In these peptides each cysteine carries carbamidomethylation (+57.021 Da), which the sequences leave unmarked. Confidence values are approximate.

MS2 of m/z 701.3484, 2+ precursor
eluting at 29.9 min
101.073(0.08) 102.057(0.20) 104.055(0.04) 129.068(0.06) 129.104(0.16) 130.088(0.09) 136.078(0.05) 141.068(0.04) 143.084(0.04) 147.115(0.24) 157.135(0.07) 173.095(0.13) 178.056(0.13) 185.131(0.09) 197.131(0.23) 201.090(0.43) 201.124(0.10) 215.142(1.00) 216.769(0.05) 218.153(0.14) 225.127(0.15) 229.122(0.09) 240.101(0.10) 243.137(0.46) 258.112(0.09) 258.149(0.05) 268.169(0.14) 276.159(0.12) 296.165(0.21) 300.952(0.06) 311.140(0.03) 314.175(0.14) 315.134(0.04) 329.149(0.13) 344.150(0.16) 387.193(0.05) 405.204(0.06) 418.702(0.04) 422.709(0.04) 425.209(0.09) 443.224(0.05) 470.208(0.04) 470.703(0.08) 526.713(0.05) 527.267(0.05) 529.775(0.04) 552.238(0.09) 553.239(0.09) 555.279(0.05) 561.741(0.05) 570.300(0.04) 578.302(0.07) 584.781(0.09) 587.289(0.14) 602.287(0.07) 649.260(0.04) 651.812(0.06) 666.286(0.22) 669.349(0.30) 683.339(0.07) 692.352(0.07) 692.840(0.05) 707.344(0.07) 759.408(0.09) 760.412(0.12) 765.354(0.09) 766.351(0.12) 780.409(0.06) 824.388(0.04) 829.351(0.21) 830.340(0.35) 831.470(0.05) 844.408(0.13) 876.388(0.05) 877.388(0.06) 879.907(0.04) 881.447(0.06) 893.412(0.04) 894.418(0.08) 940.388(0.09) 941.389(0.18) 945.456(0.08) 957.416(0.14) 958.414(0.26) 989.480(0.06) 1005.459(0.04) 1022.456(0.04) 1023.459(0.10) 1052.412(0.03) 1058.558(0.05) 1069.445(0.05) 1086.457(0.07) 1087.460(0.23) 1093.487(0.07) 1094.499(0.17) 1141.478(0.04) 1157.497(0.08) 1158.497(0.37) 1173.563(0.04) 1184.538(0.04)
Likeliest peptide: VEDLTHEGM[+15.9949]GVAK [probable]
PTMs: oxidation on M9
Theoretical neutral mass: 1400.6606 Da
Mass error: +15.4 ppm
Bond coverage: 9 of 12
Residues whose order the peaks leave open: G8-V11
Fragment matches: 102.057 = immonium E; 104.055 = immonium M; 129.104 = y1-H2O; 130.088 = y1-NH3; 147.115 = y1; 201.124 = a2; 218.153 = y2; 229.122 = b2; 344.150 = b3; 422.709 = y8^2+; 529.775 = y10^2+; 578.302 = y6; 587.289 = y11^2+; 651.812 = y12^2+; 669.349 = parent-CH4SO^2+; 692.840 = parent-NH3^2+; 707.344 = y7; 780.409 = y8-CH4SO; 824.388 = b7; 844.408 = y8; 945.456 = y9; 1058.558 = y10; 1173.563 = y11; 1184.538 = b11
Looks chimeric with: ELAEQYNM[+15.9949]EEK/2 at m/z 700.31, with 243.137 = b2; 276.159 = y2; 314.175 = b3; 405.204 = y3; 552.238 = y4; 666.286 = y5; 829.351 = y6; 1086.457 = y8; 1157.497 = y9

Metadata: Sample conditions: material: bacterial cells; medium: meat simulation medium; time: exponential growth phase. Proteins were digested with trypsin. MS instrument: Q Exactive HF-X | fragmentation: HCD.